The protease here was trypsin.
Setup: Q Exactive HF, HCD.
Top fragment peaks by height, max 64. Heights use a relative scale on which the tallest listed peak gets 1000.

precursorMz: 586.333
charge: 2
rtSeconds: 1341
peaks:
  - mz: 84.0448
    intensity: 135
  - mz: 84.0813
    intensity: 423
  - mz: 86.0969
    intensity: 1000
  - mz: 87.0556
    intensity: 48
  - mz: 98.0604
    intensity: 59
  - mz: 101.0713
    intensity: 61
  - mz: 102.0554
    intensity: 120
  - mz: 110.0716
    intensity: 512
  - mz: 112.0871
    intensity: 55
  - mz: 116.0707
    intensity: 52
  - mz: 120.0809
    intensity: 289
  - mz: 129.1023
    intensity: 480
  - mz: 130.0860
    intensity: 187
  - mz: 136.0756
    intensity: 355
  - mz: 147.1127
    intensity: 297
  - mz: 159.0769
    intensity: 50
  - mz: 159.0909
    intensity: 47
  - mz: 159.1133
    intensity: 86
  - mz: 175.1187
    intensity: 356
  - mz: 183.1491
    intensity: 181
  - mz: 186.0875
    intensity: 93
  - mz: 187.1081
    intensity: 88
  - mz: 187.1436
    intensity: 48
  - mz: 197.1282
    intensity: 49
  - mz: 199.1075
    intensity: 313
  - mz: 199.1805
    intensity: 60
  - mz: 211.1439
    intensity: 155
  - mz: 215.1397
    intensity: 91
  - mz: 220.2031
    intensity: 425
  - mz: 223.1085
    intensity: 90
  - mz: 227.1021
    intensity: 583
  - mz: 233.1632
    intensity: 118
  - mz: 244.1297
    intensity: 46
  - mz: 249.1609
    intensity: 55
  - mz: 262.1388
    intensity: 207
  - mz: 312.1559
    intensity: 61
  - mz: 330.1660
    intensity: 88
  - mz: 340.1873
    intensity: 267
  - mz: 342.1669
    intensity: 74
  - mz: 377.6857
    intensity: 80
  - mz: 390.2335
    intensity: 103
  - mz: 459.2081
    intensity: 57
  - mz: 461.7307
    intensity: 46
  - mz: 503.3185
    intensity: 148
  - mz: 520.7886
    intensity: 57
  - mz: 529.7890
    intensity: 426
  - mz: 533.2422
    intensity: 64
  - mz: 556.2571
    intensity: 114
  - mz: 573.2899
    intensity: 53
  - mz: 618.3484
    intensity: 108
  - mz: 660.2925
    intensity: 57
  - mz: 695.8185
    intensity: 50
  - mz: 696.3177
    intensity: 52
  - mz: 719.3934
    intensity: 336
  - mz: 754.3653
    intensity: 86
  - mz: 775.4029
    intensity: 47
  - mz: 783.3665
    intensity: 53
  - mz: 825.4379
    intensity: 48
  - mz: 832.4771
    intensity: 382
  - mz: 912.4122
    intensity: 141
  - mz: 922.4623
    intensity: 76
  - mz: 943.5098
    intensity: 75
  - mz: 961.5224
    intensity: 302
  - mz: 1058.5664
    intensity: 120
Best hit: LPEITDLKDK
Reliability: 0.99
Chemical formula: C52H90N12O18
Explained intensity: 65%
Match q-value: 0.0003
Stretches of unproven order: none
Fragment assignments: {"y1": 147.11, "y2": 262.14, "y3": 390.23, "y4": 503.32, "y5": 618.35, "y6": 719.39, "y7": 832.48, "y8": 961.52, "y9": 1058.57, "y9(2+)": 529.79, "b2": 211.14, "b3": 340.19, "y1-H2O": 129.10, "y1-NH3": 130.09, "y2-H2O": 244.13, "y8-H2O": 943.51, "y9-H2O(2+)": 520.79, "a2": 183.15, "int. IT-CO": 187.14, "int. IT-H2O": 197.13, "int. PE-CO": 199.11, "int. IT": 215.14, "int. PE": 227.10, "int. ITD-H2O": 312.16, "int. ITD": 330.17, "int. EITD": 459.21, "int. PEITD": 556.26, "imm(E-H2O)": 84.04, "imm(K-NH3)": 84.08, "imm(L/I)": 86.10, "imm(E)": 102.06}